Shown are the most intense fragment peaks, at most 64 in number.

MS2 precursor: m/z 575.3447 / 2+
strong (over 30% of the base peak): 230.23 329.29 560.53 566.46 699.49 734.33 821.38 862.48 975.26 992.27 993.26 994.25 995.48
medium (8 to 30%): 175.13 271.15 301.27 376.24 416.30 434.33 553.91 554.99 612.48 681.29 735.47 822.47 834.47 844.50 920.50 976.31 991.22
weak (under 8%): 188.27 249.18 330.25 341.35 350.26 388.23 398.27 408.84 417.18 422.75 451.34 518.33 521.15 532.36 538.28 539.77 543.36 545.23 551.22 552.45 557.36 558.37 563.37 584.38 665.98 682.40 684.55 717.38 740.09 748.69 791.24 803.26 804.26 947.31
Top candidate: (+229.16)-VSPVSYLR (0.99)
PTMs: a TMT 6/10/11-plex tag on the N-terminus
Formula: C50[13C]4H89N12[15N]O14
Explained intensity: 54%
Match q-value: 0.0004
Source protein: Nuclear pore membrane glycoprotein 210 (NUP210, Q8TEM1)
Species: Homo sapiens
Observed mass: 1148.675 Da
Residues the ladder does not order: P3-V4
Peak annotations: 821.38 y7 | 862.48 b6 | 566.46 prec-H2O²⁺ | 734.33 y6 | 699.49 b5 | 329.29 b1 | 612.48 b4 | 416.30 b2 | 681.29 b5-H2O | 301.27 a1 | 822.47 y7 M+1 | 844.50 b6-H2O | 175.13 y1 | 271.15 y2-NH3 | 735.47 y6 M+1 | 834.47 a6 | 434.33 y3-NH3 | 584.38 a4 | 451.34 y3 | 538.28 y4 | 682.40 b5-H2O M+1 | 388.23 a2 | 398.27 b2-H2O | 417.18 b2 M+1 | 717.38 y6-NH3

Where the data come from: The sample was prepared from Homo sapiens. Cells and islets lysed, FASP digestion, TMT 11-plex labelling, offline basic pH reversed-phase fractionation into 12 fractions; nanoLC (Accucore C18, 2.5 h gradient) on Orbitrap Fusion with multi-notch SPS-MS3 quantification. Recorded for this sample: run type: fraction series; material: hiPSC-derived pancreatic endocrine cells and adult pancreatic islets (mixed in TMT pool); extract: basic pH reversed-phase peptide fraction. Cleavage enzyme: trypsin. Spectra were recorded on Orbitrap Fusion using CID fragmentation. Low-resolution MS/MS; allow 0.5 m/z on fragment masses.